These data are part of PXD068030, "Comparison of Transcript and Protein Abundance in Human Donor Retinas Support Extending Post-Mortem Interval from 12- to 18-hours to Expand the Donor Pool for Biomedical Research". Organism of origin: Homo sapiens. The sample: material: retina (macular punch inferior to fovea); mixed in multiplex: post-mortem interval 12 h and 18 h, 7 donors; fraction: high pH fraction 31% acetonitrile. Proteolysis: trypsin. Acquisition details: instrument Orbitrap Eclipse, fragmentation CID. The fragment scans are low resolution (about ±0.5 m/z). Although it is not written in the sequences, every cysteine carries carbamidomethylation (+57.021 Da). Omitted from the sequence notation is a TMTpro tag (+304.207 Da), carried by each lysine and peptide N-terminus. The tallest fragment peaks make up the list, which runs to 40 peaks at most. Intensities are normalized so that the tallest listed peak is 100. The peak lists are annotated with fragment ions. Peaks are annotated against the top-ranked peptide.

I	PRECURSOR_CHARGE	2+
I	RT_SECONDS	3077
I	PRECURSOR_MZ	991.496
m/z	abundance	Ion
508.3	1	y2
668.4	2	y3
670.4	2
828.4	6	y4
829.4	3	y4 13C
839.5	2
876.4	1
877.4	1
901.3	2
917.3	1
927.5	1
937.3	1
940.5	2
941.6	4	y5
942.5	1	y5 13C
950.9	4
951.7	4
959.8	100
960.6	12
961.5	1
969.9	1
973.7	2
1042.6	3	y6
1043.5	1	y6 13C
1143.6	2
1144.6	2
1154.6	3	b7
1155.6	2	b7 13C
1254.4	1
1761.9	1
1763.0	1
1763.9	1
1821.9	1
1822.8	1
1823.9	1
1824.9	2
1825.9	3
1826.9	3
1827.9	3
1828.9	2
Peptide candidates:
1. NCM[Oxidation]LTTICCGK (confidence 0.90)
PTMs: oxidation on M3
Monoisotopic mass: 1980.9750 Da
Share of listed intensity explained: 14%
Cleavages seen: 5 of 10
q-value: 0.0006
Neutral mass: 1980.977 Da
Order taken from the database: N1-T5, G10-K11